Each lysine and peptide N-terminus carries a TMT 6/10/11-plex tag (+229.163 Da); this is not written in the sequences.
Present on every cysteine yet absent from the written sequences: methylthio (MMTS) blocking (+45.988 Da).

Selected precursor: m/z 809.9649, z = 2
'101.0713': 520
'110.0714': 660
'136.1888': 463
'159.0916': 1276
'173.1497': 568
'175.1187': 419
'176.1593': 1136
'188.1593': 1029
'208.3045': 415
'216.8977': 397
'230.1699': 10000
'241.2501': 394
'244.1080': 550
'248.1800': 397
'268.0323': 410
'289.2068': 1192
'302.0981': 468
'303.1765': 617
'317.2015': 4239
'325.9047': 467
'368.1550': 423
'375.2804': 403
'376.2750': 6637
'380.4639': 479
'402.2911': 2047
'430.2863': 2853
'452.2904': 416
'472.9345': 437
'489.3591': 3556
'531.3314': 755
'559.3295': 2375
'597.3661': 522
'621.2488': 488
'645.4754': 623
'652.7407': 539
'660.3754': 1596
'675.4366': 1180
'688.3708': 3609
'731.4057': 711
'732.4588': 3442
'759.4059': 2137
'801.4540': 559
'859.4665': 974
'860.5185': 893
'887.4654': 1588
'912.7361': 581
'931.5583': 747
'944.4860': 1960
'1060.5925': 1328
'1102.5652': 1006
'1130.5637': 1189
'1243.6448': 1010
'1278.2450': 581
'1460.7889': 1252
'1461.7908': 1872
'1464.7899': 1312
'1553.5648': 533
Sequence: SLEEAQGWLK
Assignment confidence: 0.99
Also possible: none
Modified residues: only the fixed ones
Error: +1.3 ppm
Intensity explained: 76%
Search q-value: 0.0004
Neutral mass: 1617.915 Da
Order not fixed by the main ion series: none
Fragment matches: tag ion 230.1699 | y1 376.2750 | b1 317.2015 | b4 688.3708 | y2 489.3591 | y4 732.4588 | b2 430.2863 | b3 559.3295 | b5 759.4059 | a2 402.2911 | b7 944.4860 | a4 660.3754 | b6 887.4654 | y7 1060.5925 | imm(W) 159.0916 | a1 289.2068 | b8 1130.5637 | y3 675.4366 | b9 1243.6448 | a8 1102.5652 | a6 859.4665 | y5 860.5185 | a3 531.3314 | y6 931.5583 | precursor-NH3++ 801.4540 | int GW 244.1080 | imm(Q) 101.0713

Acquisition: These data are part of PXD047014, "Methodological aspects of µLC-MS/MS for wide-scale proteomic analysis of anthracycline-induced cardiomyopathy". Origin (species): Oryctolagus cuniculus. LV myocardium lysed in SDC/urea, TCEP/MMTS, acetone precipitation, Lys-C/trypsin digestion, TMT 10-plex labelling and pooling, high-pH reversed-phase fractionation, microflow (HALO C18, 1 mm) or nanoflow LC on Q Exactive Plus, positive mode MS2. Conditions of this sample: strain: New Zealand White; material: left ventricular myocardium; tmt channels: daunorubicin-treated and saline control, 3 animals each. Proteins were proteolysed with trypsin. The fragments were produced by HCD.